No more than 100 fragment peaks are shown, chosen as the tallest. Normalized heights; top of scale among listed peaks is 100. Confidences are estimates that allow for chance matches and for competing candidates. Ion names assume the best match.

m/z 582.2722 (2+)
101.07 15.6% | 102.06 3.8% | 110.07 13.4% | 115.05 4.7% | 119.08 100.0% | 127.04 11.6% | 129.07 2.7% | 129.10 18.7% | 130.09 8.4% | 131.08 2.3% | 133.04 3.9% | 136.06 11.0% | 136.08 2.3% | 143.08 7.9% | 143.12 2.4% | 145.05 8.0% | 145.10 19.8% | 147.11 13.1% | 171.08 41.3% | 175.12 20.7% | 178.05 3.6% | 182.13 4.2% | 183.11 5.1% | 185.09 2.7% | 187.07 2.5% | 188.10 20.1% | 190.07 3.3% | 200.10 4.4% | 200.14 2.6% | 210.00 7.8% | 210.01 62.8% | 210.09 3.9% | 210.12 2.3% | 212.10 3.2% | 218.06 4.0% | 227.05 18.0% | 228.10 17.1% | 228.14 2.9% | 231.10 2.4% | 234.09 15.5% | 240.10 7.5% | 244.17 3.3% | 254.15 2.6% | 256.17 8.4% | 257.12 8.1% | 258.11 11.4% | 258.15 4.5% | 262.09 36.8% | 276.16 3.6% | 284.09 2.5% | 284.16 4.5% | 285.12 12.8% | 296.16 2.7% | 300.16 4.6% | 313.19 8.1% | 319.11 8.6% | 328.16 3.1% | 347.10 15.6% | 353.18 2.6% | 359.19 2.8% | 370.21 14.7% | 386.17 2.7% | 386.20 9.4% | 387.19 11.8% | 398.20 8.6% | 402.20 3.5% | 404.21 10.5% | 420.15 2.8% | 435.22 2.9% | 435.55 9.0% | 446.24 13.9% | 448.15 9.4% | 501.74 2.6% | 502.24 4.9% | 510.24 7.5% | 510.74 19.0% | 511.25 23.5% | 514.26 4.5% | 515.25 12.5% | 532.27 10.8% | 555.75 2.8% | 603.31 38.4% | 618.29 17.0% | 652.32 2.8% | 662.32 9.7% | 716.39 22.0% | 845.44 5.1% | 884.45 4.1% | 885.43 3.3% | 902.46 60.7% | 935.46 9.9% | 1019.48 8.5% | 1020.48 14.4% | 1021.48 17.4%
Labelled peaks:
- immonium Q, 101.07
- immonium E, 102.06
- y1-H2O, 129.10
- y1-NH3, 130.09
- immonium C(cam), 133.04
- y1, 147.11
- a2, 234.09
- y2-H2O, 258.15
- b2, 262.09
- y2, 276.16
- internal GEI, 300.16
- internal IAQ, 313.19
- b3, 319.11
- internal AQQ, 328.16
- internal C[Carbamidomethyl]GE, 347.10
- internal QQE, 386.17
- y3-H2O, 386.20
- y3-NH3, 387.19
- y3, 404.21
- a4, 420.15
- b4, 448.15
- y4-H2O, 514.26
- y4-NH3, 515.25
- y4, 532.27
- y5, 603.31
- y6, 716.39
- y7, 845.44
- y8-H2O, 884.45
- y8-NH3, 885.43
- y8, 902.46
Candidate: TC[Carbamidomethyl]GEIAQQEK
Match confidence: secure, 99%
Other candidates: none close
Mods: carbamidomethylation on C2 | Monoisotopic mass: 1162.5288 Da | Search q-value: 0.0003 | Neutral mass: 1162.530 Da

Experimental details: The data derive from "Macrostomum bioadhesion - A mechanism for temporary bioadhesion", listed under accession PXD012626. The biological material was derived from Macrostomum lignano. The study identifies the proteins behind temporary adhesion in the flatworm Macrostomum lignano. Adhesive footprints from intact and tail-amputated worms, deglycosylated tail tissue, and lectin PNA pull-downs with blocked-lectin controls were analysed by LC-MS/MS after digestion with different proteases. Experimental condition: strain: DV1; material: tail tissue; extract: deglycosylated. The protein sample was treated with trypsin for digestion. Which instrument and fragmentation? Q Exactive and HCD.